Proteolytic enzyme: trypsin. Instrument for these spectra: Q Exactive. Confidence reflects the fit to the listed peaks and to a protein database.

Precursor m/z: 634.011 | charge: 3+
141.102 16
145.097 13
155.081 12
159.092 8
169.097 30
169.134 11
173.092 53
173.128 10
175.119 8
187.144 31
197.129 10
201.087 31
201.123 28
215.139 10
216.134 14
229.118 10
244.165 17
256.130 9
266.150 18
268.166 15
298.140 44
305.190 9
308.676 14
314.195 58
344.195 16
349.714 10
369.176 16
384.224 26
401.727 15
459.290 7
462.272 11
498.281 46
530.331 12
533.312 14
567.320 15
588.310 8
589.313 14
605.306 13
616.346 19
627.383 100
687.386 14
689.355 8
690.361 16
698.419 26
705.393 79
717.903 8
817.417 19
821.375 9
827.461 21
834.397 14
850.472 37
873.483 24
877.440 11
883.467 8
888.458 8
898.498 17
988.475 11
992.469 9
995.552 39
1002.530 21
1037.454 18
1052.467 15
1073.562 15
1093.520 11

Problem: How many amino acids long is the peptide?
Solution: The peptide has 20 residues.

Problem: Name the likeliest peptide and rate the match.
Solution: AEPPAPVATAPAEAPASKPK
Match probability: 0.99
Other candidates: n/a

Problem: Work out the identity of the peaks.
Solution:
ion	m/z
int(PA-CO)	141.10
int(PA)	169.10
int(PV-CO)	169.13
a2	173.09
int(PV)	197.13
b2	201.09
int(SK)	216.13
y2	244.17
int(PAS)	256.13
int(PPA)	266.15
int(APV)	268.17
b3	298.14
y6-H2O^2+	305.19
y6^2+	314.20
y7^2+	349.71
int(APAE)	369.18
int(PASK)	384.22
y4	459.29
int(PPAPV)	462.27
y10^2+	498.28
y5	530.33
int(PPAPVA)	533.31
y18^3+	567.32
y6	627.38
y7	698.42
y15^2+	717.90
y8	827.46
y18^2+	850.47
y9	898.50
y10	995.55
b11	1002.53
b12	1073.56